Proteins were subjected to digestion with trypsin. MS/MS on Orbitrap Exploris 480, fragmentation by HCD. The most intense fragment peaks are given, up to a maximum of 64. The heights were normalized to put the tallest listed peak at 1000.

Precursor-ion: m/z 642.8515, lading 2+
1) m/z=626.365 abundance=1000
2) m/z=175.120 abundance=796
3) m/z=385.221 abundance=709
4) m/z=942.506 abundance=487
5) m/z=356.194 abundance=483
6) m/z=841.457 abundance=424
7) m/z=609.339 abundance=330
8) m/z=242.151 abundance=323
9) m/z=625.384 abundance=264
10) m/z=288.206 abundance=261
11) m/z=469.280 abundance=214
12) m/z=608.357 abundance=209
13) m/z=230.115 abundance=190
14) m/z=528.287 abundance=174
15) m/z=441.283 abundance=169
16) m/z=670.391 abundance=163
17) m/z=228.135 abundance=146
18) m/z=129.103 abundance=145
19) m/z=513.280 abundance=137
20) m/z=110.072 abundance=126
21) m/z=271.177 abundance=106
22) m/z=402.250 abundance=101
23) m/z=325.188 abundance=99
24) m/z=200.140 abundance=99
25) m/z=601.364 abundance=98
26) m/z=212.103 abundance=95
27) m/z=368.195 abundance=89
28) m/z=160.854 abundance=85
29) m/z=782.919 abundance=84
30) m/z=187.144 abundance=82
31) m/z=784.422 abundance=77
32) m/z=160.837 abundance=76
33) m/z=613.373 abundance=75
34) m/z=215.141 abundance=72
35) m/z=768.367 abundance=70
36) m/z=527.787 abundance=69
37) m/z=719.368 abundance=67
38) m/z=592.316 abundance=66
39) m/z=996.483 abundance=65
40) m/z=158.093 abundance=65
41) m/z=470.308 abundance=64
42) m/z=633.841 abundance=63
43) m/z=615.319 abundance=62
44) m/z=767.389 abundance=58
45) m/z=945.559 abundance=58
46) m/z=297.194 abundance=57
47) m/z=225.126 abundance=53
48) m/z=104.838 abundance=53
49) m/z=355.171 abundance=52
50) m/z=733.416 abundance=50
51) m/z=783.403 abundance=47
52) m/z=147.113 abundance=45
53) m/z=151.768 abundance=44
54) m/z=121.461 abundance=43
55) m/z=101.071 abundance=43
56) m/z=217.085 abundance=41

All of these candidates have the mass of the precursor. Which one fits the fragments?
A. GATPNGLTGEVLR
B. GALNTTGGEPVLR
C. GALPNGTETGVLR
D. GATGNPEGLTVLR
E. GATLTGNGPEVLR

Answer: E, GATLTGNGPEVLR. Matches among the b and y ions: 4 for A, 7 for B, 3 for C, 4 for D and 9 for E.

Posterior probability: 0.99
Marked peaks: y(1) at 175.12; y(2) at 288.21; y(5) at 613.37; y(6) at 670.39; y(7) at 784.42; y(8) at 841.46; y(9) at 942.51; b(3) at 230.12; b(7) at 615.32; y(1)-NH3 at 158.09; y(2)-NH3 at 271.18; b(3)-H2O at 212.10; b(4)-H2O at 325.19; a(2) at 101.07; p-H2O^2 at 633.84